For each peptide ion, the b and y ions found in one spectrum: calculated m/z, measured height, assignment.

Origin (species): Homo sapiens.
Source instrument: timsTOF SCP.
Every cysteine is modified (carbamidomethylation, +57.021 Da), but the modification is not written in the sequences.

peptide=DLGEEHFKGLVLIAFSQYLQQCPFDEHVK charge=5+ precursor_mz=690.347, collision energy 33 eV
1) 383.240	29 "y3+"
2) 436.219	41 "y7++"
3) 507.238	47 "b9++"
4) 512.283	53 "y4+"
5) 563.780	100 "b10++"
6) 580.264	48 "y9++"
7) 613.314	67 "b11++"
8) 627.310	39 "y5+"
9) 644.293	42 "y10++"
10) 669.856	55 "b12++"
11) 681.284	33 "b6+"
12) 700.835	46 "y11++"
13) 761.917	40 "b14++"
14) 774.378	47 "y6+"
15) 782.367	35 "y12++"
16) 871.431	10 "y7+"
17) 889.912	47 "y14++"
18) 942.996	29 "b17++"
19) 998.965	59 "y16++"
20) 1031.462	31 "y8+"
21) 1287.579	4 "y10+"

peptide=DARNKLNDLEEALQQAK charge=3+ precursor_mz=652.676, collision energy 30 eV
1) 343.172	67 "b3+"
2) 346.208	52 "y3+"
3) 349.701	77 "b6++"
4) 406.722	80 "b7++"
5) 464.236	79 "b8++"
6) 474.267	55 "y4+"
7) 520.778	82 "b9++"
8) 585.299	77 "b10++"
9) 585.310	79 "b5+"
10) 587.351	100 "y5+"
11) 649.820	54 "b11++"
12) 658.388	79 "y6+"
13) 685.339	95 "b12++"
14) 698.394	40 "b6+"
15) 741.881	75 "b13++"
16) 787.431	79 "y7+"
17) 916.473	49 "y8+"
18) 1029.557	63 "y9+"

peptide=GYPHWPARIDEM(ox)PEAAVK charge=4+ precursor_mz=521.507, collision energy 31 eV
1) 228.106	98 "b4++"
2) 317.218	23 "y3+"
3) 455.204	21 "b4+"
4) 517.298	56 "y5+"
5) 539.783	100 "b9++"
6) 614.351	82 "y6+"
7) 641.283	62 "b5+"
8) 661.817	50 "b11++"
9) 721.869	60 "y13++"
10) 738.336	68 "b6+"

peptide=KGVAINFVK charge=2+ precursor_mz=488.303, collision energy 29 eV
1) 285.192	24 "b3+"
2) 356.229	41 "b4+"
3) 393.250	23 "y3+"
4) 469.313	48 "b5+"
5) 507.293	34 "y4+"
6) 583.356	100 "b6+"
7) 620.377	23 "y5+"
8) 691.414	35 "y6+"
9) 730.425	56 "b7+"
10) 790.482	30 "y7+"
11) 829.493	23 "b8+"
12) 847.504	51 "y8+"

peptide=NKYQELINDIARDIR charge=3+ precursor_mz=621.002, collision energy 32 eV
1) 243.145	88 "b2+"
2) 288.203	91 "y2+"
3) 372.230	6 "y6++"
4) 406.208	27 "b3+"
5) 486.765	57 "y8++"
6) 543.307	66 "y9++"
7) 599.849	75 "y10++"
8) 616.320	70 "b10++"
9) 664.370	78 "y11++"
10) 728.399	45 "y12++"
11) 743.452	30 "y6+"
12) 776.394	39 "b6+"
13) 787.402	99 "b13++"
14) 809.931	100 "y13++"
15) 858.479	61 "y7+"

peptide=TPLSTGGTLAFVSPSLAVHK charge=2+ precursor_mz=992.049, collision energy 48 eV
1) 284.172	100 "y2+"
2) 312.192	37 "b3+"
3) 383.240	94 "y3+"
4) 399.224	68 "b4+"
5) 454.277	41 "y4+"
6) 500.271	69 "b5+"
7) 557.293	25 "b6+"
8) 567.361	26 "y5+"
9) 614.314	64 "b7+"
10) 654.393	59 "y6+"
11) 715.362	68 "b8+"
12) 751.446	83 "y7+"
13) 828.446	59 "b9+"
14) 838.478	100 "y8+"
15) 899.483	8 "b10+"
16) 937.547	15 "y9+"
17) 1084.615	44 "y10+"
18) 1145.620	32 "b12+"
19) 1155.652	52 "y11+"
20) 1232.652	31 "b13+"
21) 1268.736	6 "y12+"

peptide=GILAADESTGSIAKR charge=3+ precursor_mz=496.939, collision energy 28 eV
1) 284.197	21 "b3+"
2) 316.198	26 "y6++"
3) 366.722	15 "y7++"
4) 374.251	27 "y3+"
5) 410.238	27 "y8++"
6) 426.271	20 "b5+"
7) 474.759	22 "y9++"
8) 487.335	16 "y4+"
9) 532.273	42 "y10++"
10) 567.791	45 "y11++"
11) 574.367	27 "y5+"
12) 603.310	100 "y12++"
13) 631.389	38 "y6+"
14) 659.852	20 "y13++"
15) 716.394	12 "y14++"
16) 732.436	29 "y7+"
17) 819.468	23 "y8+"
18) 948.511	13 "y9+"
19) 1063.538	16 "y10+"
20) 1134.575	11 "y11+"
21) 1205.612	18 "y12+"

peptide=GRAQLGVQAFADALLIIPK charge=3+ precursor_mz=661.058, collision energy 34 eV
1) 244.166	100 "y2+"
2) 341.703	35 "b7++"
3) 357.250	30 "y3+"
4) 405.733	69 "b8++"
5) 413.226	83 "b4+"
6) 441.251	74 "b9++"
7) 470.334	43 "y4+"
8) 514.785	49 "b10++"
9) 526.310	42 "b5+"
10) 550.304	40 "b11++"
11) 583.331	37 "b6+"
12) 583.418	24 "y5+"
13) 607.817	56 "b12++"
14) 643.336	55 "b13++"
15) 682.399	80 "b7+"
16) 696.502	27 "y6+"
17) 756.420	59 "b15++"
18) 767.539	73 "y7+"
19) 810.458	31 "b8+"
20) 881.495	44 "b9+"
21) 882.566	34 "y8+"
22) 953.603	86 "y9+"
23) 1100.671	18 "y10+"
24) 1171.708	23 "y11+"
25) 1214.628	42 "b12+"

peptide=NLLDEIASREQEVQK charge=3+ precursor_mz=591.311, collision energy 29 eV
1) 228.134	32 "b2+"
2) 275.171	51 "y2+"
3) 341.218	51 "b3+"
4) 374.240	69 "y3+"
5) 456.245	33 "b4+"
6) 458.746	57 "y7++"
7) 502.262	83 "y8++"
8) 503.282	56 "y4+"
9) 537.781	87 "y9++"
10) 585.288	54 "b5+"
11) 594.323	60 "y10++"
12) 631.341	32 "y5+"
13) 658.844	41 "y11++"
14) 699.847	22 "b12++"
15) 716.357	100 "y12++"
16) 760.384	74 "y6+"
17) 772.899	99 "y13++"
18) 829.441	51 "y14++"
19) 1074.554	52 "y9+"

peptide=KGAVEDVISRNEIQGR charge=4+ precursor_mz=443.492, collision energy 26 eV
1) 232.140	16 "y2+"
2) 356.229	14 "b4+"
3) 360.199	21 "y3+"
4) 450.245	9 "b9++"
5) 473.283	18 "y4+"
6) 480.254	37 "y8++"
7) 485.272	27 "b5+"
8) 536.797	100 "y9++"
9) 585.317	20 "b11++"
10) 586.331	19 "y10++"
11) 600.299	29 "b6+"
12) 643.844	31 "y11++"
13) 649.839	22 "b12++"
14) 699.367	14 "b7+"
15) 708.365	20 "y12++"
16) 716.369	14 "y6+"

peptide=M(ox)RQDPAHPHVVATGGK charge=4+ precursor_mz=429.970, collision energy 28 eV
1) 261.156	27 "y3+"
2) 362.203	28 "y4+"
3) 384.722	40 "y8++"
4) 426.693	23 "b7++"
5) 432.202	25 "b3+"
6) 433.241	27 "y5+"
7) 433.248	35 "y9++"
8) 475.219	21 "b8++"
9) 501.778	32 "y10++"
10) 532.309	32 "y6+"
11) 537.296	25 "y11++"
12) 543.749	100 "b9++"
13) 547.229	66 "b4+"
14) 593.283	34 "b10++"
15) 631.377	21 "y7+"
16) 644.282	12 "b5+"
17) 715.319	43 "b6+"
18) 852.378	16 "b7+"
19) 865.489	20 "y9+"

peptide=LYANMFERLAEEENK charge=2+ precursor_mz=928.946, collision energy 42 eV
1) 261.156	100 "y2+"
2) 277.155	55 "b2+"
3) 390.198	60 "y3+"
4) 462.235	53 "b4+"
5) 519.241	70 "y4+"
6) 648.284	44 "y5+"
7) 719.321	48 "y6+"
8) 869.386	50 "b7+"
9) 1025.487	83 "b8+"